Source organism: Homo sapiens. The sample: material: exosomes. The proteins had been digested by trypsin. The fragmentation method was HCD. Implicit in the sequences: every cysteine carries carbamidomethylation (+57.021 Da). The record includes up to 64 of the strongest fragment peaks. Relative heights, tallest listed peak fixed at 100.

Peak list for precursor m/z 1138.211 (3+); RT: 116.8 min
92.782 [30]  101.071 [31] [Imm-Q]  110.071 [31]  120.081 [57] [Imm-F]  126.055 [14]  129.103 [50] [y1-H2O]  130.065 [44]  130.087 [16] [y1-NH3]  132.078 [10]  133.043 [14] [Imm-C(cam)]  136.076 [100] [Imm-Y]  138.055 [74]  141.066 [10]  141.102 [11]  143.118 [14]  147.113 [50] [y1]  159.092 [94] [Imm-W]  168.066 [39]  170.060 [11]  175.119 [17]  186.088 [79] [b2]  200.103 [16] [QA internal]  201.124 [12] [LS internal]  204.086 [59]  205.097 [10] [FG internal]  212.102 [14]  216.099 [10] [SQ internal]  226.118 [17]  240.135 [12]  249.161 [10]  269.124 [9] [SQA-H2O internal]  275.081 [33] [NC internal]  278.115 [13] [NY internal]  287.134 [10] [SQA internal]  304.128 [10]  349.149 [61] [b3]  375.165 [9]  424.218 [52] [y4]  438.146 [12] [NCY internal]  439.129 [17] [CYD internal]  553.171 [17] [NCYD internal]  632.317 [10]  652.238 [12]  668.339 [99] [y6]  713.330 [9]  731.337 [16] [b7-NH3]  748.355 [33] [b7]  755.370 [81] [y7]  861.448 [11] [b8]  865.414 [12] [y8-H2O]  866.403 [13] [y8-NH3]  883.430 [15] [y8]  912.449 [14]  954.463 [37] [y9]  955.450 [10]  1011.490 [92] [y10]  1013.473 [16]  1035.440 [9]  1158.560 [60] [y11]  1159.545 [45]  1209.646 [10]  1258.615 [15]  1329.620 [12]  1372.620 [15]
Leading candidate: ANYLSQALQAGTVWVNCYDVFGAQSPFGGYK with an M+1 precursor [75%]; else ANYLSQALQAGTVWVN[+0.9840]CYDVFGAQSPFGGYK [5%]; else ANYLSQALQ[+0.9840]AGTVWVNCYDVFGAQSPFGGYK [5%]
From protein: Aldehyde dehydrogenase, mitochondrial (ALDH2, P05091)
Protein's organism: Homo sapiens
Neutral mass: 3411.611 Da (M+1 peak)